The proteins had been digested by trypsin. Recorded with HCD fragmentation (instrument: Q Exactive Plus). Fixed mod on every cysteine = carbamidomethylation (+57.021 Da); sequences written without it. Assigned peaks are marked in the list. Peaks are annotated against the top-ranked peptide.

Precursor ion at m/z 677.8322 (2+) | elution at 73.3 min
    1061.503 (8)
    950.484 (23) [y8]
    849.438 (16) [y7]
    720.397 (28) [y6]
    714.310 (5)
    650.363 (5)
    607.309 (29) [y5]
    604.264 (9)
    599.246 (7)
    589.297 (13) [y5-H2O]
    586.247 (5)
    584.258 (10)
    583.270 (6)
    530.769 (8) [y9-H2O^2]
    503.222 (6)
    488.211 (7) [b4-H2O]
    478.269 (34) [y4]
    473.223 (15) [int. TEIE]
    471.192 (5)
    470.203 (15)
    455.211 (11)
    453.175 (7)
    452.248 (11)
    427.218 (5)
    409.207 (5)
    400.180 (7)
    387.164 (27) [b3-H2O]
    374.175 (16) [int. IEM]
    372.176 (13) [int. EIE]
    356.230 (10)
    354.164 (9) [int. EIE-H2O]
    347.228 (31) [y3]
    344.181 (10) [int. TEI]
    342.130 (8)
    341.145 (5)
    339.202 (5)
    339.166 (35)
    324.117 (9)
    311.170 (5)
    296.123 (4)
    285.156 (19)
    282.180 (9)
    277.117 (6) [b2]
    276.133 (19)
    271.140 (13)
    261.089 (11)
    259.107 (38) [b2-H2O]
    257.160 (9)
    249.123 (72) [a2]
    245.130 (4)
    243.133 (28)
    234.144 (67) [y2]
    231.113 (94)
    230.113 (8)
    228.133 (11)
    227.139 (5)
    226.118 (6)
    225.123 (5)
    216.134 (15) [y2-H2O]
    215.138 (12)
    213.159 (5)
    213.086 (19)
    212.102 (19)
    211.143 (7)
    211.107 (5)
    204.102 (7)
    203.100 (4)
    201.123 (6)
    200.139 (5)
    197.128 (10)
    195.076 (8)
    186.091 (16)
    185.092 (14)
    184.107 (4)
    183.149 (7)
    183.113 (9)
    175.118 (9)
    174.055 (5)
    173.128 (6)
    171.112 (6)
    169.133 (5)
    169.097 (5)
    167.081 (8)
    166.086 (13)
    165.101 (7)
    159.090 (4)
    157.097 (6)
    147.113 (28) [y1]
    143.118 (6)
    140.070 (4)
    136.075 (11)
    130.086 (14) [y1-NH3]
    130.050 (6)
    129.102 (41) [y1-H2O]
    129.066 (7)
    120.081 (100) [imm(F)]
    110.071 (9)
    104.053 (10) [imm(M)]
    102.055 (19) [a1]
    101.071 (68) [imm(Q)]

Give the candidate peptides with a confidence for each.
EFQTEIEMLSK 0.99

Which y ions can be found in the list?
y1, y2, y3, y4, y5, y6, y7 and y8.

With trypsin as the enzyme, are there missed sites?
Missed sites: 0.